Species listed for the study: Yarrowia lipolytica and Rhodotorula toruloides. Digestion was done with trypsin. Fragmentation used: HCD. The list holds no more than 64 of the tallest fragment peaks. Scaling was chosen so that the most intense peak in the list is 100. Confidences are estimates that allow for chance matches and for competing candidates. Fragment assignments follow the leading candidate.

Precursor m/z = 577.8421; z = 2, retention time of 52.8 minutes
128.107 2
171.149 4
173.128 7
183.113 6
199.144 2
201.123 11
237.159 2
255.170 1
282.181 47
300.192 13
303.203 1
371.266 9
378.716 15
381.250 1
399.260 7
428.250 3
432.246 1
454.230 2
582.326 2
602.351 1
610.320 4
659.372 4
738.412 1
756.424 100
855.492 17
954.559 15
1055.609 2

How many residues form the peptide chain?
Peptide length = 12 residues.

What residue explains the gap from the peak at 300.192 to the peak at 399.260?
Difference 99.068, in line with valine (V) (residue mass 99.068).

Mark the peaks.
* 303.203 = y3 +GVK
* 432.246 = y4 +E
* 602.351 = y6 +GL
* 659.372 = y7 +G
* 756.424 = y8 +P
* 378.716 = y8(2+)
* 855.492 = y9 +V
* 428.250 = y9(2+)
* 954.559 = y10 +V
* 1055.609 = y11 +T
* 201.123 = b2 +VT
* 300.192 = b3 +V
* 399.260 = b4 +V
* 738.412 = y8-H2O
* 183.113 = b2-H2O
* 282.181 = b3-H2O
* 381.250 = b4-H2O
* 173.128 = a2
* 371.266 = a4
* 171.149 = int. VV-CO
* 199.144 = int. VV
* 454.230 = int. PGGLE

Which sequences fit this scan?
VTVVPGGLEGVK - 99%

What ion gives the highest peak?
You are looking at y8 at m/z 756.424, which corresponds to the last 8 residues (PGGLEGVK), charge 1+.

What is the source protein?
BY PROTMAP: gi|472582556|gb|EMS20234.1| zinc-binding oxidoreductase [Rhodosporidium toruloides NP11] gi|647399124|emb|CDR43607.1| RHTO0S08e03422g1_1 [Rhodosporidium toruloides] (FGENESH: predicted gene_5.398, A0A0K3CEK0, Rhodotorula toruloides), residues 299 to 310.

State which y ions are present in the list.
y3, y4, y6, y7, y8, y9, y10 and y11.

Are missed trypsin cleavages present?
No.